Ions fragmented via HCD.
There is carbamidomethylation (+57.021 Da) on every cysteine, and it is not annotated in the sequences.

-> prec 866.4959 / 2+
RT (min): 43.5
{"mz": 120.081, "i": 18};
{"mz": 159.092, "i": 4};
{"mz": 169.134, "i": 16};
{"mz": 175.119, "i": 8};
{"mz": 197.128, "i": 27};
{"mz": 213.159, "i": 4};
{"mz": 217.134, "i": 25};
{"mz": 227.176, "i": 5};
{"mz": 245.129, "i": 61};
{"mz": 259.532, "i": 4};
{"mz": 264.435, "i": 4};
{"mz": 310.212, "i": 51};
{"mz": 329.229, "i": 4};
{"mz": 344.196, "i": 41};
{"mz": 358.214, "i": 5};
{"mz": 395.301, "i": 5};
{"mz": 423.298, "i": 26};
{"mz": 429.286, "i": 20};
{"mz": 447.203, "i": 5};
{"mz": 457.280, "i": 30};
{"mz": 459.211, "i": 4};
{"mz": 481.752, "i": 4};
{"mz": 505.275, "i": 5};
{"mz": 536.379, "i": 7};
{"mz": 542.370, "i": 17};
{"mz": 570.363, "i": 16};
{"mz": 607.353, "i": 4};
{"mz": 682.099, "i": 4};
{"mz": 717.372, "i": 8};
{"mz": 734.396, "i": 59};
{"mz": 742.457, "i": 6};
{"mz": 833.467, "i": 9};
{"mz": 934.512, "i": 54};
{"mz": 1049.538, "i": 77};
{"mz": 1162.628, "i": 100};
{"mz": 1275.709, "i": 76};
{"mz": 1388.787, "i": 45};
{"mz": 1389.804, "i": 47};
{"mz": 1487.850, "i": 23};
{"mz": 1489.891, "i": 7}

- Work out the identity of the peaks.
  {"120.081": "Imm-F", "159.092": "Imm-W", "169.134": "internal PV-28", "175.119": "y_1", "197.128": "internal PV", "213.159": "internal VL", "217.134": "a_2", "227.176": "internal LL", "245.129": "b_2", "310.212": "internal PVL", "344.196": "b_3", "423.298": "internal PVLL", "429.286": "a_4", "447.203": "internal PWY", "457.280": "b_4", "536.379": "internal PVLLL", "542.370": "a_5", "570.363": "b_5", "717.372": "y_5-17", "734.396": "y_5", "833.467": "y_6", "934.512": "y_7", "1049.538": "y_8", "1162.628": "y_9", "1275.709": "y_10", "1388.787": "y_11", "1487.850": "y_12"}

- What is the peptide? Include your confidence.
  FPVLLLDTVPWYLR (99%)

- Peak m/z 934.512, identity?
  Ion y_7 is the peak at m/z 934.512: the last 7 residues (TVPWYLR), charge 1+.

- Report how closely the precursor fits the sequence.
  Theory gives m/z 866.4953; the error is then +0.7 ppm.

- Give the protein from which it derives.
  GPI-anchor transamidase component PIGT (PIGT, Q969N2), residues 381 to 394.